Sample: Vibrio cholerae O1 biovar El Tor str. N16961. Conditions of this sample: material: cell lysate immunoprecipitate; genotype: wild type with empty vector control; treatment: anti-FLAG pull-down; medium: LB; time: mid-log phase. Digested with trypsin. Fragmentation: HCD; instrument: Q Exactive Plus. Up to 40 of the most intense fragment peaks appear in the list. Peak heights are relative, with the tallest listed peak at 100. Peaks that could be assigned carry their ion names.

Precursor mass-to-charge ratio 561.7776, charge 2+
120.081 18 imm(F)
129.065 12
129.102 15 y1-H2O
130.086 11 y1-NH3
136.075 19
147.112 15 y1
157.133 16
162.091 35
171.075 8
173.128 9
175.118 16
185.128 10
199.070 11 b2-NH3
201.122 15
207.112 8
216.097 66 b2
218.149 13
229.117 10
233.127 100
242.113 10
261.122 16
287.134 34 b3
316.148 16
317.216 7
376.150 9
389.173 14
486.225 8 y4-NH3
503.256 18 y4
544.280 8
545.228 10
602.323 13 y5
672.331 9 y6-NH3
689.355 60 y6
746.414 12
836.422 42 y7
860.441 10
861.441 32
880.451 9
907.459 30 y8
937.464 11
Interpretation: TNAFSVNNQK (0.99)
Modifications: none | Molecular formula: C47H75N15O17 | Precursor mass error: -5.2 ppm | Explained intensity: 45% | Bonds covered: 6 of 9 | Source protein: Outer membrane protein OmpK (VC_2305, Q9KPR1) | Residues: 163-172 | Organism: Vibrio cholerae | Precursor neutral mass: 1121.541 Da | Order not shown by the fragments: T1-N2, N7-Q9